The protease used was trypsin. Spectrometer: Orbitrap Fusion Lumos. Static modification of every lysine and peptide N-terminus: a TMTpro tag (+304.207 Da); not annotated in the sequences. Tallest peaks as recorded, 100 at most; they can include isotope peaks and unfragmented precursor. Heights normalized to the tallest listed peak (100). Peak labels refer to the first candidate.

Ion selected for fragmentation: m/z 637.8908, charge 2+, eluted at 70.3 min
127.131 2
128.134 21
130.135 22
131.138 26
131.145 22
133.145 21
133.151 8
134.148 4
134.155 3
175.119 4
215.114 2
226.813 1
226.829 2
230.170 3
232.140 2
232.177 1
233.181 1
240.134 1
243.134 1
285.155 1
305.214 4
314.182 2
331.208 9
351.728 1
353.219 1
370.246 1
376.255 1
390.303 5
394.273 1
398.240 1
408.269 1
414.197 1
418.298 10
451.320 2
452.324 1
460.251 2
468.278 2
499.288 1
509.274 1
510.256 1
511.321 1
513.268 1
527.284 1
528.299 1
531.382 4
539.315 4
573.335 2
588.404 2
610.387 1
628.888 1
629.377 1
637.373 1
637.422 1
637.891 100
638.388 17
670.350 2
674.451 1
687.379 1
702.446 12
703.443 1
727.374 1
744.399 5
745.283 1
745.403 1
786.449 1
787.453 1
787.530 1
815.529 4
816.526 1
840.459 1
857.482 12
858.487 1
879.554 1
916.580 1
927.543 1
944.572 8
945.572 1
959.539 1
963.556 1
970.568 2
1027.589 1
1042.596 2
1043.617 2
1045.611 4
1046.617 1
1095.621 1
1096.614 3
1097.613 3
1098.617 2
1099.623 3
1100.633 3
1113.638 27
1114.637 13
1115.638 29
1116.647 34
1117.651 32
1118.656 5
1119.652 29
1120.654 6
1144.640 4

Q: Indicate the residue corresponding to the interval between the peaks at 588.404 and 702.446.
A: Between the peaks lies a gap of 114.042, matching asparagine (N), for which the residue mass is 114.043.

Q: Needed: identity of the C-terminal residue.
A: R, that is, arginine.

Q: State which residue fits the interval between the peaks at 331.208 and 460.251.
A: The step is 129.043; glutamate (E) has residue mass 129.043 and matches it.

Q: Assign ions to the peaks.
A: 175.119 = y1 +R; 232.140 = y2 +G; 331.208 = y3 +V; 460.251 = y4 +E; 573.335 = y5 +I; 687.379 = y6 +N; 744.399 = y7 +G; 857.482 = y8 +L; 418.298 = b1 +I; 531.382 = b2 +L; 588.404 = b3 +G; 702.446 = b4 +N; 815.529 = b5 +I; 944.572 = b6 +E; 215.114 = y2-NH3; 314.182 = y3-NH3; 670.350 = y6-NH3; 727.374 = y7-NH3; 840.459 = y8-NH3; 927.543 = b6-NH3; 390.303 = a1; 674.451 = a4; 787.530 = a5; 916.580 = a6; 628.888 = prec-H2O^2+; 629.377 = prec-NH3^2+; 637.891 = prec^2+; 285.155 = int(LGN); 398.240 = int(LGNI); 414.197 = int(GNIE); 305.214 = intact tag; 127.131 = reporter; 128.134 = reporter; 130.135 = reporter; 131.138 = reporter; 131.145 = reporter; 133.145 = reporter; 133.151 = reporter; 134.148 = reporter; 134.155 = reporter; 638.388 = prec^2+ iso1; 745.403 = y7 iso1; 816.526 = b5 iso1; 858.487 = y8 iso1; 945.572 = b6 iso1

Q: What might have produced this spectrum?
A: ILGNIEVGR, 0.99

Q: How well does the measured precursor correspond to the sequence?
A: The mass error is -0.6 ppm, as the calculated m/z is 637.8912.

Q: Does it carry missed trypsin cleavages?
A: No missed cleavages.

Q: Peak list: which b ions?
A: b1, b2, b3, b4, b5 and b6.